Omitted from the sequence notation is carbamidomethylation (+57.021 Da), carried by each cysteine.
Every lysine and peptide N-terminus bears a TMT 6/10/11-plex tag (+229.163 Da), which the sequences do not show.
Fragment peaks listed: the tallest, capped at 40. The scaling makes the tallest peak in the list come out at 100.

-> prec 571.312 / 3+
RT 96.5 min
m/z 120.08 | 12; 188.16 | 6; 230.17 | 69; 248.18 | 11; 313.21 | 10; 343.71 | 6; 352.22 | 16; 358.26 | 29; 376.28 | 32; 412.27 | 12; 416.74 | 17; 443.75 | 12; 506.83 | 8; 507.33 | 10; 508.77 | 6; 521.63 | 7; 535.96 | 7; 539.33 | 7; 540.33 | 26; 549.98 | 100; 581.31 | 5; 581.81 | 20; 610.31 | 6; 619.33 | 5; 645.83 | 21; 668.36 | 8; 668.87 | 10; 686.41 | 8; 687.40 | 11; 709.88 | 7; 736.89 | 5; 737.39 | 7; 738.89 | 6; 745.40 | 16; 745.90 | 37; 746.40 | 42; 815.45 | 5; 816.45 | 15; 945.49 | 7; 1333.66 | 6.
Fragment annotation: [(376.28, "y(1)"), (352.22, "y(4)(2+)"), (416.74, "y(5)(2+)"), (668.36, "y(9)(2+)"), (358.26, "y(1)-H2O"), (686.41, "y(4)-NH3"), (343.71, "y(4)-NH3(2+)"), (815.45, "y(5)-NH3"), (610.31, "y(8)-NH3(2+)"), (412.27, "b(2)-CH4SO"), (540.33, "b(3)-CH4SO"), (687.40, "b(4)-CH4SO"), (816.45, "b(5)-CH4SO"), (945.49, "b(6)-CH4SO"), (549.98, "parent-CH4SO(3+)"), (120.08, "imm F"), (230.17, "cleaved tag"), (668.87, "y(9)(2+) isotope")]
Proposed peptides:
1) M(+15.99)VQFEENGRK (confidence 0.90)
Elemental formula: C68[13C]8H124N18[15N]2O22S; Theoretical neutral mass: 1710.9129 Da; Explained intensity: 60%; Backbone bonds with an ion: 4 of 9; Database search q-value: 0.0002

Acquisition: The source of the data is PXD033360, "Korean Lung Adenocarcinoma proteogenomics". The sample originates from Homo sapiens. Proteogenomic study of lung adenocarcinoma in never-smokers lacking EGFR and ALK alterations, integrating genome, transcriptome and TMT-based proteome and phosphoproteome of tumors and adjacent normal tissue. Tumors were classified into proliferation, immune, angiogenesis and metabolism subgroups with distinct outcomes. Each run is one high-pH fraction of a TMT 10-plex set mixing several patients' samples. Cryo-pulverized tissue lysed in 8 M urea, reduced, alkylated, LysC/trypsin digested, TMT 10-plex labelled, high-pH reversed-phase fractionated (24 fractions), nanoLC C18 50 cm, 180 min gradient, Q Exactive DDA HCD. The sample: material: lung tissue; clinical group: never-smoker lung adenocarcinoma without EGFR or ALK alteration; extract: tryptic peptides, high-pH reversed-phase fraction, global proteome; fraction: 1. The peptides result from digestion with trypsin. Fragmentation by HCD; spectra measured on Q Exactive.